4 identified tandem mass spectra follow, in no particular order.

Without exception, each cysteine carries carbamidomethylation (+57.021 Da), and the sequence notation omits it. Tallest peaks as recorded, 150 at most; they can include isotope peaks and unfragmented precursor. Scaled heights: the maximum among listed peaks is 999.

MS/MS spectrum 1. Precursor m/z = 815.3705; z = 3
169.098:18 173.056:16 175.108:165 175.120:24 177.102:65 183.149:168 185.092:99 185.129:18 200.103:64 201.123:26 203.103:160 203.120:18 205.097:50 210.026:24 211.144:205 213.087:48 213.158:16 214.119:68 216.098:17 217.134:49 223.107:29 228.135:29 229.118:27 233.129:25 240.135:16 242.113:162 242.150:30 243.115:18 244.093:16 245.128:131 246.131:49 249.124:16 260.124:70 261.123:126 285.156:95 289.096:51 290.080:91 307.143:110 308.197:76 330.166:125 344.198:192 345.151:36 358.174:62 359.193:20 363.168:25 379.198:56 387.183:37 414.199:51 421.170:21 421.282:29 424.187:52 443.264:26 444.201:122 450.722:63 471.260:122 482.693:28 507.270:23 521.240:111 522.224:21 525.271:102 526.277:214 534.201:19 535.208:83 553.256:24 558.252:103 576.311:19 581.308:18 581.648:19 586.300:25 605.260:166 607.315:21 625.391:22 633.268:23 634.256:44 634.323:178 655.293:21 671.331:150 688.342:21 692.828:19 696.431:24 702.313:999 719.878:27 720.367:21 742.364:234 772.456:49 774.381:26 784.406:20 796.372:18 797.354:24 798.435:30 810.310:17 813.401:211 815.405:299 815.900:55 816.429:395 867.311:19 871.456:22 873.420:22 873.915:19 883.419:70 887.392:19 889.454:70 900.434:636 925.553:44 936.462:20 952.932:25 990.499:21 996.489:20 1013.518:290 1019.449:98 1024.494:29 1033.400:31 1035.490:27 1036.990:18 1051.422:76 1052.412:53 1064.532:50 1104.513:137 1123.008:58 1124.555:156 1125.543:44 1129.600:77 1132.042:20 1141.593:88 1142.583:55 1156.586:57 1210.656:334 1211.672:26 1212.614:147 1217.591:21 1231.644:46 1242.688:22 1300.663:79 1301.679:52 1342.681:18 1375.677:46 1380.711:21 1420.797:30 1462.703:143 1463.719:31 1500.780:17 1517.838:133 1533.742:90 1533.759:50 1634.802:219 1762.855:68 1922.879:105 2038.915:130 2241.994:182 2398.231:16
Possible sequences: {"TTGFDCQTASYAQLSAAINHCK": "99%"}
Monoisotopic mass: 2443.0896 Da
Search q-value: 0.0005
Protein's organism: Nematostella vectensis
Peak assignments:
* 307.14 = y2
* 444.20 = y3
* 558.25 = y4
* 671.33 = y5
* 742.36 = y6
* 813.40 = y7
* 900.43 = y8
* 450.72 = y8++
* 1013.52 = y9
* 507.27 = y9++
* 1212.61 = y11
* 1375.68 = y12
* 688.34 = y12++
* 1462.70 = y13
* 1533.74 = y14
* 1634.80 = y15
* 1762.86 = y16
* 1922.88 = y17
* 1019.45 = y18++
* 2241.99 = y20
* 203.10 = b2
* 260.12 = b3
* 522.22 = b5
* 810.31 = b7
* 363.17 = y6-NH3++
* 796.37 = y7-NH3
* 883.42 = y8-NH3
* 996.49 = y9-NH3
* 1124.56 = y10-NH3
* 873.42 = y16-NH3++
* 952.93 = y17-H2O++
* 185.09 = b2-H2O
* 242.11 = b3-H2O
* 1051.42 = b10-H2O
* 1052.41 = b10-NH3
* 175.11 = a2
* 177.10 = int GF-CO
* 185.13 = int AI
* 200.10 = int AQ
* 201.12 = int LS
* 205.10 = int GF
* 228.14 = int IN
* 242.15 = int QL
* 289.10 = int CQ
* 421.17 = int TGFD
* 243.12 = b3-H2O M+1
* 873.92 = y16-NH3++ M+1

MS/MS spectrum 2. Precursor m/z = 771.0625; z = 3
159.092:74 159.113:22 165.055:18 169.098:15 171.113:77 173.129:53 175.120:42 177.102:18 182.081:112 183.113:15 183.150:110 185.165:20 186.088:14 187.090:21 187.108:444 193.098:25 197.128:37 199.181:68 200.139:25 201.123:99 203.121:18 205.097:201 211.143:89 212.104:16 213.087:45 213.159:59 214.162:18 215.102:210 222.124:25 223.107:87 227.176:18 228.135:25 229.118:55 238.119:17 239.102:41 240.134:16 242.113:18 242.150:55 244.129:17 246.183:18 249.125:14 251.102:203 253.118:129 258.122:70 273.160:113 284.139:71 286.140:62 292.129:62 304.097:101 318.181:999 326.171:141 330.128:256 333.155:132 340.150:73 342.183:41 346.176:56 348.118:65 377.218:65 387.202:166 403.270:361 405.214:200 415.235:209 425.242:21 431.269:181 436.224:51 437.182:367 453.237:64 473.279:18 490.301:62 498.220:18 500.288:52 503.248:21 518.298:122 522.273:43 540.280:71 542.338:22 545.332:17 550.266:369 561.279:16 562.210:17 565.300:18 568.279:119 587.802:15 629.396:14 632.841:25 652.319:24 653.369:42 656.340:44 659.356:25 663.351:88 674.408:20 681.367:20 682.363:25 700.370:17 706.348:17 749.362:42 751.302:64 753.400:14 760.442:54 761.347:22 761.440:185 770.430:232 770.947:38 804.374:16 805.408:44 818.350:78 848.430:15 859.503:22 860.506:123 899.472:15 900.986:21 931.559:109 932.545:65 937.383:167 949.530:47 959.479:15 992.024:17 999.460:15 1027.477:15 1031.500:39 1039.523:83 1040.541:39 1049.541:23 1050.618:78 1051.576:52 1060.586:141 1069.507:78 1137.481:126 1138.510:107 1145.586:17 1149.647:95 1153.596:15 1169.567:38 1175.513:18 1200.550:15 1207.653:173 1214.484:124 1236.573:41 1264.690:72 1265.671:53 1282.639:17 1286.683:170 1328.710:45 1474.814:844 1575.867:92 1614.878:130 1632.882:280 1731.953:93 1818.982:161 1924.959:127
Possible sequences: {"DVDYSVGTPLDVTFEKGELVK": "99%"}
Monoisotopic mass: 2310.1631 Da
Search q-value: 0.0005
Protein's organism: Nematostella vectensis
Peak assignments:
* 246.18 = y2
* 545.33 = y5
* 949.53 = y8
* 1149.65 = y10
* 1264.69 = y11
* 632.84 = y11++
* 1474.81 = y13
* 1575.87 = y14
* 1632.88 = y15
* 1731.95 = y16
* 1818.98 = y17
* 215.10 = b2
* 330.13 = b3
* 1614.88 = y15-H2O
* 900.99 = y17-H2O++
* 562.21 = b5-H2O
* 187.11 = a2
* 244.13 = int SVG
* 326.17 = int PLD
* 387.20 = int FEK-H2O
* 405.21 = int FEK
* 425.24 = int PLDV

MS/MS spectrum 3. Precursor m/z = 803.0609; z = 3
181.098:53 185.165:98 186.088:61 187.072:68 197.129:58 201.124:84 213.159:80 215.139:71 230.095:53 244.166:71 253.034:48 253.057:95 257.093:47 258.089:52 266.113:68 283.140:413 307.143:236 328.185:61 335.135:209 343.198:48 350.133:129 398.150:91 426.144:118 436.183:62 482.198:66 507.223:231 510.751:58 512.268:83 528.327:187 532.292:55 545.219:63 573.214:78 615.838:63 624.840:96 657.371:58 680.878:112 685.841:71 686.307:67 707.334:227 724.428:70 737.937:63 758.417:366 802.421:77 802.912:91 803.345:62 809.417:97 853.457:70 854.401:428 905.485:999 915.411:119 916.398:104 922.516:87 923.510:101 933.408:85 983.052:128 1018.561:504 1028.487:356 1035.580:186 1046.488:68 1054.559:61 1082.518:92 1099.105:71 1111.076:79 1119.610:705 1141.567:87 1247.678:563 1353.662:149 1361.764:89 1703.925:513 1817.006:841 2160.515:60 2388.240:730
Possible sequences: {"LVDVTTLYGEYADLFSLAECK": "90%"}
Monoisotopic mass: 2406.1665 Da
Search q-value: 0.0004
Protein's organism: Nematostella vectensis
Peak assignments:
* 307.14 = y2
* 436.18 = y3
* 507.22 = y4
* 707.33 = y6
* 854.40 = y7
* 1082.52 = y9
* 213.16 = b2
* 328.19 = b3
* 905.49 = b8
* 185.17 = a2
* 350.13 = int YGE

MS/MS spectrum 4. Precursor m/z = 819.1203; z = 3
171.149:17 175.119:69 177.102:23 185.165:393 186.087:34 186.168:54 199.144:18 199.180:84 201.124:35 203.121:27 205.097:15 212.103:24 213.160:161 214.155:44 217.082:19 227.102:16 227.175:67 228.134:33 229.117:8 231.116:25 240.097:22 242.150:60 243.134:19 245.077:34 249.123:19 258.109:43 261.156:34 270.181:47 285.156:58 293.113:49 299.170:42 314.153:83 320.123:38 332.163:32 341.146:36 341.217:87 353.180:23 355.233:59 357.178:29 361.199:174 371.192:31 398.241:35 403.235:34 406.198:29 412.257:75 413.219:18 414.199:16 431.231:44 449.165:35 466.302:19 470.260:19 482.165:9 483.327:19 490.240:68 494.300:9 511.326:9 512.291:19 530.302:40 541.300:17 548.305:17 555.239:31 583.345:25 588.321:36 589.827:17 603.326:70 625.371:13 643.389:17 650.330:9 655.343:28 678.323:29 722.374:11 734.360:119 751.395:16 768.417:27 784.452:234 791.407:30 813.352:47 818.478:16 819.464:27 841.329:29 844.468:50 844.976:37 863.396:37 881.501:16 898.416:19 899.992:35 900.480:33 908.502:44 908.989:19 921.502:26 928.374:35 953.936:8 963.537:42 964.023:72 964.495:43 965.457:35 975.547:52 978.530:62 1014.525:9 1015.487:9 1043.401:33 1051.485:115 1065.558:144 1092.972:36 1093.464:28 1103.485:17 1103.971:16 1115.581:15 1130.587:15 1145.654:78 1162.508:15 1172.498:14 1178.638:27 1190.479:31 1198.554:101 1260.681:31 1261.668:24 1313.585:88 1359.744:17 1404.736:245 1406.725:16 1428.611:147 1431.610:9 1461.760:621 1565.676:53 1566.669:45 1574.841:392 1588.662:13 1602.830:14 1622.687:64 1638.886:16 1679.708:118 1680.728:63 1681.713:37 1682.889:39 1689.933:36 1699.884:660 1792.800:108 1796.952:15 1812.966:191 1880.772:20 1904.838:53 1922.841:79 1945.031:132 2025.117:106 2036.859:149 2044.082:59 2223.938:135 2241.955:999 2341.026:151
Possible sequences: {"LSMVVLLPNEVDGLGKLESSLNK": "90%"}
Monoisotopic mass: 2454.3404 Da
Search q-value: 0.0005
Protein's organism: Nematostella vectensis
Peak assignments:
* 261.16 = y2
* 548.31 = y5
* 975.55 = y9
* 1145.65 = y11
* 1260.68 = y12
* 1359.74 = y13
* 1602.83 = y15
* 1699.88 = y16
* 1812.97 = y17
* 963.54 = y18++
* 2025.12 = y19
* 201.12 = b2
* 332.16 = b3
* 431.23 = b4
* 530.30 = b5
* 643.39 = b6
* 314.15 = b3-H2O
* 413.22 = b4-H2O
* 512.29 = b5-H2O
* 625.37 = b6-H2O
* 1178.64 = b11-NH3
* 881.50 = b17-NH3++
* 403.24 = a4

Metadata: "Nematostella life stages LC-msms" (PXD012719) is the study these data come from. This one is from Nematostella vectensis. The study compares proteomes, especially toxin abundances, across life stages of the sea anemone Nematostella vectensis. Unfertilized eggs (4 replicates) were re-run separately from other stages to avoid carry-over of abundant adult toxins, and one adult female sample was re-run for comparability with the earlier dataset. Proteolytic enzyme: trypsin. Mass spectrometer used: Q Exactive. Peaks come from MaxQuant's processed lists, in which most multiply charged fragments are given as 1+.